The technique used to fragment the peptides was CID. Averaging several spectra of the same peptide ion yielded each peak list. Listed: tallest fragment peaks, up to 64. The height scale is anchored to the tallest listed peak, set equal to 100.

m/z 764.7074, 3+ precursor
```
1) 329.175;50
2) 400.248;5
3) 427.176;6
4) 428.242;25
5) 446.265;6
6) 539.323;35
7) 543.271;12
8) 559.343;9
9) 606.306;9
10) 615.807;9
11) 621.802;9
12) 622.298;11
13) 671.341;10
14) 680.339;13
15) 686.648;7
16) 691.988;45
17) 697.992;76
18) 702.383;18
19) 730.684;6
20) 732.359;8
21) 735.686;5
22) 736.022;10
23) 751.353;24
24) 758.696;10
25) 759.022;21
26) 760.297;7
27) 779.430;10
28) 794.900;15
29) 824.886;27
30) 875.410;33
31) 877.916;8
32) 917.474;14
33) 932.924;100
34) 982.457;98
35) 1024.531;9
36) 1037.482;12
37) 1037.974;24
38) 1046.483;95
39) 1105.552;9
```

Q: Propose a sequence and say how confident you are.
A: SIQVDTFC[Carbamidomethyl]VHGGPDGYITGIR - 0.99

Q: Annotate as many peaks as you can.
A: b3 (329.18), a4 (400.25), b4 (428.24), y4 (446.27), b5 (543.27), y5 (559.34), y12++ (621.80), y12++ isotope (622.30), y13++ (671.34), y19+++ (697.99), y20+++ (735.69), y20+++ isotope (736.02), y14++ (751.35), prec-H2O+++ (758.70), prec-NH3+++ (759.02), y7 (779.43), y15++ (824.89), y16++ (875.41), y17++ (932.92), y18++ (982.46), y19-H2O++ (1037.48), y19-NH3++ (1037.97), y19++ (1046.48), y11 (1105.55)